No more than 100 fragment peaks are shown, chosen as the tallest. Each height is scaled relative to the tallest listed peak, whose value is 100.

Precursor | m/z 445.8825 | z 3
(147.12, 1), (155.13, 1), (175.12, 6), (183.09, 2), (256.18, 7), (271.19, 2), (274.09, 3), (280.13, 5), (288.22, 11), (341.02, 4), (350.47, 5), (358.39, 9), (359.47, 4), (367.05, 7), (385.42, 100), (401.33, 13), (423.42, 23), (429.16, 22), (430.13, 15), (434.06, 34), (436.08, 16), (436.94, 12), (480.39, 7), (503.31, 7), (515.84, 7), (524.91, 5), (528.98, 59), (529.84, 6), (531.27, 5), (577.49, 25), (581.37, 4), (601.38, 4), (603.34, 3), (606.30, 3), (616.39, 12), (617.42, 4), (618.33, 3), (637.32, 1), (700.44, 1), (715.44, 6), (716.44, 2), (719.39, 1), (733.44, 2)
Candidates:
1. (cam)-RMGESDDSILR | favoured
Annotated peaks:
175.12 → y1 +R
288.22 → y2 +L
401.33 → y3 +I
603.34 → y5 +DS
531.27 → b4
733.44 → b6 +SD
524.91 → b9++ +DSI
581.37 → b10++ +L
358.39 → b6-H2O++

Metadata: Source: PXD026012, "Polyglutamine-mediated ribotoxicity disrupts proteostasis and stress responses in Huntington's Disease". The study's record names Homo sapiens and Mus musculus. Sample details: method: CID, ion trap MS/MS peak list (MaxQuant). Proteins were cut into peptides with trypsin. Fragment tolerance: 0.5 m/z.